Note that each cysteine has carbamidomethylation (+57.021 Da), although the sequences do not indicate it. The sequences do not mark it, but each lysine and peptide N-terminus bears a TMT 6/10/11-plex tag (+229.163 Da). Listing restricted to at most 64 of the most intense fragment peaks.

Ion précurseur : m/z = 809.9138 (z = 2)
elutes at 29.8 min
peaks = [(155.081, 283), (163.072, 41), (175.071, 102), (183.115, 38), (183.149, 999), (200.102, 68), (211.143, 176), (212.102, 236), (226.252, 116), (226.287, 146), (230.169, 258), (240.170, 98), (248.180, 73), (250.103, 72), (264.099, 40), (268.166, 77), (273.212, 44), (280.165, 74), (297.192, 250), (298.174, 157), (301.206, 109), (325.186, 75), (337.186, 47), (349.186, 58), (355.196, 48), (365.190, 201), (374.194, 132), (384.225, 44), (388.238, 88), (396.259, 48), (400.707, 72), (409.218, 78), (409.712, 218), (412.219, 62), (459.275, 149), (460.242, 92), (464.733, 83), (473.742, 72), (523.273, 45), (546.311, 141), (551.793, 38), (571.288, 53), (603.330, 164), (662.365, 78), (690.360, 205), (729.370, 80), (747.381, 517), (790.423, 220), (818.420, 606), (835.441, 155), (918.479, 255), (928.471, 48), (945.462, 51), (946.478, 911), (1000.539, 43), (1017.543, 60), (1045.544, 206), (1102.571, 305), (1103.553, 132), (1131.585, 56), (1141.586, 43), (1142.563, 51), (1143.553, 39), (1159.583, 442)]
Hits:
- ASASGSGAQVGGPISSG (prob. 0.99)
Modified residues: only the fixed ones
Elemental formula: C63[13C]4H112N19[15N]O26
Calculated mass: 1617.8161 Da
Error: -1.9 ppm
Backbone bonds with an ion: 14 of 16
Protein match: Prelamin-A/C (LMNA, P02545)
Residues: 598-614
Precursor neutral mass: 1617.813 Da
Termini: one end was not made by the enzyme
Order not shown by the fragments: P13-I14, S16-G17
Fragment matches:
183.149 → internal-PI-CO
946.478 → b9+
818.420 → b8+
747.381 → b7+
1159.583 → b12+
1102.571 → b11+
155.081 → internal-GP
230.169 → whole tag
918.479 → a9+
212.102 → internal-GGP
790.423 → a8+
1045.544 → b10+
690.360 → b6+
211.143 → internal-PI
603.330 → b5+
298.174 → internal-PIS
459.275 → b3+
546.311 → b4+
301.206 → b1+
175.071 → internal-SS
460.242 → y5+
388.238 → b2+
729.370 → b7-H2O+
662.365 → a6+
268.166 → internal-GPI
325.186 → internal-GGPI
280.165 → internal-PIS-H2O
250.103 → y3+
200.102 → internal-AQ
1142.563 → b12-NH3+
355.196 → internal-GPIS
928.471 → b9-H2O+
273.212 → a1+
1141.586 → b12-H2O+
163.072 → y2+

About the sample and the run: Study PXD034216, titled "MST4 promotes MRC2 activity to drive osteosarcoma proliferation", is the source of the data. Sample organism: Homo sapiens. Recorded for this sample: strain: SaOS-2; material: osteosarcoma cells; tmt mix: MST4 overexpression and empty vector control, three replicates each. The sample was digested using trypsin. These are HCD spectra acquired on Orbitrap Fusion.